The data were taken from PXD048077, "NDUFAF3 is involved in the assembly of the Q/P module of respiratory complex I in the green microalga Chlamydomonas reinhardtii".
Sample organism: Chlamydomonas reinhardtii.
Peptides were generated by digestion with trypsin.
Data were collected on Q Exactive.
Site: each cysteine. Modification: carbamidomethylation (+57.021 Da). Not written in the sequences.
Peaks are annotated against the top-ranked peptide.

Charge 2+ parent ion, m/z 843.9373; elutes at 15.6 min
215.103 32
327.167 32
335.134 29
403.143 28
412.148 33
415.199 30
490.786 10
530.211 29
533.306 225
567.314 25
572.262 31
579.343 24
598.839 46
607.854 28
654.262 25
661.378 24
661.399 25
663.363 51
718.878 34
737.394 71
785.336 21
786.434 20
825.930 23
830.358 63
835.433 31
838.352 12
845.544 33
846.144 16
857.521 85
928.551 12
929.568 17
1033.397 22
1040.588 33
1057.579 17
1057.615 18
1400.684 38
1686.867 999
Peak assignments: 533.306 -> y5+, 661.399 -> y6+, 857.521 -> y8+, 928.551 -> y9+, 579.343 -> y12++, 607.854 -> y13++, 786.434 -> y16++, 215.103 -> b2+, 530.211 -> b5+, 830.358 -> b9+, 598.839 -> y13-H2O++, 663.363 -> y14-H2O++, 835.433 -> precursor-NH3++, 1686.867 -> precursor+
Candidates: {"DVEEGTGAAPVKGSTIR": "high"}
Formula: C70H119N21O27
Theoretical neutral mass: 1685.8584 Da
Explained intensity: 73%
Source protein: peptidylprolyl isomerase (CHLRE_16g675550v5, A0A2K3CVF0)
Position in protein: 90-106
Species: Chlamydomonas reinhardtii
Order not shown by the fragments: T6-A8, P10-V11, G13-R17